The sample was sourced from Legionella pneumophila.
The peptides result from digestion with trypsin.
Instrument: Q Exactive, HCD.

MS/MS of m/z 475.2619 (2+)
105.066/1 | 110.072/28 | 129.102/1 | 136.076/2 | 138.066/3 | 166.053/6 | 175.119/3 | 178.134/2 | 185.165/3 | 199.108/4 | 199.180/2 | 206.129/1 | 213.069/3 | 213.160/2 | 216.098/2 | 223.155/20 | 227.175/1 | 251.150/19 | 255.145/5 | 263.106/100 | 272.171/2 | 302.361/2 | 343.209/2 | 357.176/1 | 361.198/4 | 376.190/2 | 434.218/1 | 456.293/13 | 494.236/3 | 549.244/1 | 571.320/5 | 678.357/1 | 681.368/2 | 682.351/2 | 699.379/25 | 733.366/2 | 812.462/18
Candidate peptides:
1. HLQDLAPR - 0.90
Modifications: none; Chemical formula: C41H68N14O12; Precursor mass error: -5.1 ppm; Order not fixed by the main ion series: none
Ion assignments: 110.072: imm(H), 175.119: y1, 223.155: a2, 251.150: b2, 255.145: y2-NH3, 272.171: y2, 343.209: y3, 357.176: int. LQD, 361.198: b3-H2O, 456.293: y4, 494.236: b4, 571.320: y5, 678.357: b6, 681.368: y6-H2O, 682.351: y6-NH3, 699.379: y6, 812.462: y7